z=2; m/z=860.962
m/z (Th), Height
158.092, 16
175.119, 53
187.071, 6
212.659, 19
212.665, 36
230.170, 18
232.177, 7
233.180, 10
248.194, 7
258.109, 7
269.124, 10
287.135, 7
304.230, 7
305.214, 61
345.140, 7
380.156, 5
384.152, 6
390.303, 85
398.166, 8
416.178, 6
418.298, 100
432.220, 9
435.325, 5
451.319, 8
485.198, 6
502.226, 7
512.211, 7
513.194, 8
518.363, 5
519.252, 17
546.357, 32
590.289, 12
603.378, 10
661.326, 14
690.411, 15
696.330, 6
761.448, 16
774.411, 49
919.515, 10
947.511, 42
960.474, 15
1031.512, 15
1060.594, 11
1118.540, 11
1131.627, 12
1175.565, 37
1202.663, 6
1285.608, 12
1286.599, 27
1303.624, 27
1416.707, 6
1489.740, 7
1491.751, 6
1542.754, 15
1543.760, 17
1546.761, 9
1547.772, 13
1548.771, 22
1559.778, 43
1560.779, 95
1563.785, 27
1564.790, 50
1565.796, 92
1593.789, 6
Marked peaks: 175.119 (y1 +R), 432.220 (y3 +QE), 519.252 (y4 +S), 590.289 (y5 +A), 661.326 (y6 +A), 774.411 (y7 +I), 960.474 (y9 +GE), 1031.512 (y10 +A), 1118.540 (y11 +S), 1175.565 (y12 +G), 1303.624 (y13 +Q), 418.298 (b1 +[TMTpro]-I), 546.357 (b2 +Q), 603.378 (b3 +G), 690.411 (b4 +S), 761.448 (b5 +A), 947.511 (b7 +GE), 1060.594 (b8 +I), 1131.627 (b9 +A), 1202.663 (b10 +A), 158.092 (y1-NH3), 287.135 (y2-NH3), 502.226 (y4-NH3), 1285.608 (y13-H2O), 1286.599 (y13-NH3), 390.303 (a1), 518.363 (a2), 919.515 (a7), 187.071 (int GE), 258.109 (int QE), 345.140 (int SQE), 416.178 (int ASQE), 305.214 (tag ion)
Matches:
  [TMTpro]-IQGSAGEIAASQER [99%]
Mods: a TMTpro tag on the N-terminus
Monoisotopic mass: 1719.9076 Da
Explained intensity: 57%
Bonds covered: 11 of 13
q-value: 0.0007
Precursor neutral mass: 1719.909 Da
Residues the ladder does not order: G6-E7, Q12-E13

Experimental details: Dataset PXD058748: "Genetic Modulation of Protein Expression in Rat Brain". The sample was taken from Rattus norvegicus. The digesting enzyme was trypsin. Mass spectrometer: Orbitrap Fusion. Fragmentation method: HCD.